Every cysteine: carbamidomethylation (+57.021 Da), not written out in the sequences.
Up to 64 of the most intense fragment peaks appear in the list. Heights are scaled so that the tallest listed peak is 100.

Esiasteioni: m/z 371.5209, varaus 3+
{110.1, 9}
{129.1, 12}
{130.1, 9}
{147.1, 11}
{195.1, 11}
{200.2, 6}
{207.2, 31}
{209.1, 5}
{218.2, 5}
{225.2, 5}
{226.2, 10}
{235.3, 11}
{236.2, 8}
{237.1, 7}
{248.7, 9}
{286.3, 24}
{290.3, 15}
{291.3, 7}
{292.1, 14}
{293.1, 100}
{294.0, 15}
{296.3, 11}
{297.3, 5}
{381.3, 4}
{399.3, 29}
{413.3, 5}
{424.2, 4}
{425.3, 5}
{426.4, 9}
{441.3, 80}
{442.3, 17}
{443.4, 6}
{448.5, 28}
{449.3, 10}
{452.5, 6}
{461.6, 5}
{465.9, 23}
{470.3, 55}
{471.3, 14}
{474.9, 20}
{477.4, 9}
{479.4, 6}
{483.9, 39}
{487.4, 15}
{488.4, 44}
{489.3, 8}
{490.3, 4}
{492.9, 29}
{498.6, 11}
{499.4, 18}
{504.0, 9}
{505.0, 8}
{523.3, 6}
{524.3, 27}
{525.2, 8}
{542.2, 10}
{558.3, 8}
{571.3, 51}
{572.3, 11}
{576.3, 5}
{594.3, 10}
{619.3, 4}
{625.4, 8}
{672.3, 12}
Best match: HGFVTTAHDK - near certain
Bonds covered: 8 of 9
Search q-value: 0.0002
Protein's organism: Bdellovibrio bacteriovorus
Measured neutral mass: 1111.541 Da
Order not fixed by the main ion series: F3-V4
Assigned peaks: 110.1 is H immonium; 129.1 is y1-H2O; 147.1 is y1; 195.1 is b2; 200.2 is y3++; 286.3 is y5++; 381.3 is y3-H2O; 399.3 is y3; 426.4 is b8++; 441.3 is b4; 442.3 is b4 iso1; 470.3 is y4; 471.3 is y4 iso1; 474.9 is b9-H2O++; 483.9 is b9++; 488.4 is y9++; 524.3 is b5-H2O; 525.2 is b5-H2O iso1; 542.2 is b5; 571.3 is y5; 572.3 is y5 iso1; 625.4 is b6-H2O; 672.3 is y6

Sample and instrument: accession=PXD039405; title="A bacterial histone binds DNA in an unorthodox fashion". Experimental condition: organism: Bdellovibrio bacteriovorus; material: cells; extract: sucrose gradient top fraction (soluble cytosolic proteins); method: LTQ Orbitrap Velos, CID, 120 min stepped gradient. The digest was prepared with trypsin. Fragmentation: CID. Low-resolution MS/MS; allow 0.5 m/z on fragment masses.